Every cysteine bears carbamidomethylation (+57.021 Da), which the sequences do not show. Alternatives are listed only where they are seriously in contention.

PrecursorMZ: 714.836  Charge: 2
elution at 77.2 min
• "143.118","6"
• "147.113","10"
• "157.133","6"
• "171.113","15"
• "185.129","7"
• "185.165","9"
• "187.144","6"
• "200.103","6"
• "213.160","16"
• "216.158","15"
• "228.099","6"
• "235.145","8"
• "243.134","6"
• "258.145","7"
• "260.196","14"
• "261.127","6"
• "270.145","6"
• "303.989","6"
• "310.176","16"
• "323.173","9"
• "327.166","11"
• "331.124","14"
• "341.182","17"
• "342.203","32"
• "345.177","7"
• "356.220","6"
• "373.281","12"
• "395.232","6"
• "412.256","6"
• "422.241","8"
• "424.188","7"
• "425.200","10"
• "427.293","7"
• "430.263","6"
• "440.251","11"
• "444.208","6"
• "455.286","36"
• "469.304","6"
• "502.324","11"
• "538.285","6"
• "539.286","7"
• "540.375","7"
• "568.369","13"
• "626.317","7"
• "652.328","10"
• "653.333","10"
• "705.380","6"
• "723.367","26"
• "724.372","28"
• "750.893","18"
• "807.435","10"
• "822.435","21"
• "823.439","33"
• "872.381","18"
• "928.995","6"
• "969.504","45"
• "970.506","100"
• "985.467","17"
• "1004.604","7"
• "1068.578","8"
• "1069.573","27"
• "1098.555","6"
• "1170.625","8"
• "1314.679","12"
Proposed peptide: SDQLLDMSSAFSK (good)
Modified residues: none | Calculated mass: 1427.6602 Da | Intensity explained: 10% | Protein match: Vesicle-associated membrane protein 5 (VAMP5, Q2KHY2) | Location: 41-53 | Organism: Bos taurus | Neutral mass: 1427.657 Da
What each peak is: 147.113 [y1], 331.124 [b3], 444.208 [b4], 539.286 [y5], 626.317 [y6], 872.381 [y8], 985.467 [y9], 1098.555 [y10]
Another precursor seems to contribute: LGSTVFVANLDYK/2 at m/z 713.88, with 171.113 [b2], 258.145 [b3], 310.176 [y2], 425.200 [y3], 538.285 [y4], 652.328 [y5], 723.367 [y6], 822.435 [y7], 969.504 [y8], 1068.578 [y9]

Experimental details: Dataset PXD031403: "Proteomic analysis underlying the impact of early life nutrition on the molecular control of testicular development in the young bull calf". The origin of the sample is Bos taurus. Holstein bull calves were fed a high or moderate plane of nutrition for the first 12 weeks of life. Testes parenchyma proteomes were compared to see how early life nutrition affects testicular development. Sample details: material: testes parenchyma. Proteins were cut into peptides with trypsin. The spectra come from Q Exactive, and fragmentation was by HCD.